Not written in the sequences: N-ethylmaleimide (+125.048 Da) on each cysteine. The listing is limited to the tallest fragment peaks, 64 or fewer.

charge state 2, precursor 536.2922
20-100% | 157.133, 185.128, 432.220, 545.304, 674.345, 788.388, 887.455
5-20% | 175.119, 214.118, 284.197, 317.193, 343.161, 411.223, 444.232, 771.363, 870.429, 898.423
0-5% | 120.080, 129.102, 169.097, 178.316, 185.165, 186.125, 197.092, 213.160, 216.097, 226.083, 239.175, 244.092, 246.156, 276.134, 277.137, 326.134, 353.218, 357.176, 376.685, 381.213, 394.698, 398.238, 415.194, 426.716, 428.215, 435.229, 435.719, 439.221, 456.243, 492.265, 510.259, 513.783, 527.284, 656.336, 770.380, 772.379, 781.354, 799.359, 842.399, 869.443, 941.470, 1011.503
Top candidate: AIVNELDAAR - confident, 99%
PTMs: none
Matched intensity: 91%
Cleavages seen: 8 of 9
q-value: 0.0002
Precursor neutral mass: 1070.570 Da
Stretches of unproven order: A1-I2
Peak labels: y1+ (175.119) | y2+ (246.156) | y3+ (317.193) | y4+ (432.220) | y5+ (545.304) | y6+ (674.345) | y7+ (788.388) | y7++ (394.698) | y8+ (887.455) | y8++ (444.232) | b2+ (185.128) | b3+ (284.197) | b4+ (398.238) | b5+ (527.284) | y4-NH3+ (415.194) | y6-H2O+ (656.336) | y7-H2O+ (770.380) | y7-NH3+ (771.363) | y8-H2O+ (869.443) | y8-NH3+ (870.429) | y8-H2O++ (435.229) | y8-NH3++ (435.719) | y9-NH3++ (492.265) | b4-NH3+ (381.213) | b5-NH3+ (510.259) | a2+ (157.133) | internal IV-CO (185.165) | internal VN-CO (186.125) | internal IV (213.160) | internal VN (214.118) | internal NE-CO (216.097) | internal NE-H2O (226.083) | internal NE (244.092) | internal VNE (343.161) | internal NEL (357.176) | internal IVNE (456.243)

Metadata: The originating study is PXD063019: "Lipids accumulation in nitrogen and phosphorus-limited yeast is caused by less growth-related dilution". Species in the dataset: Yarrowia lipolytica and Rhodotorula toruloides. Sample details: strain: IFO0880; material: cells; method: label-free data-dependent acquisition, Orbitrap Fusion Lumos. Enzyme used for proteolysis: trypsin. Peptide fragmentation: HCD.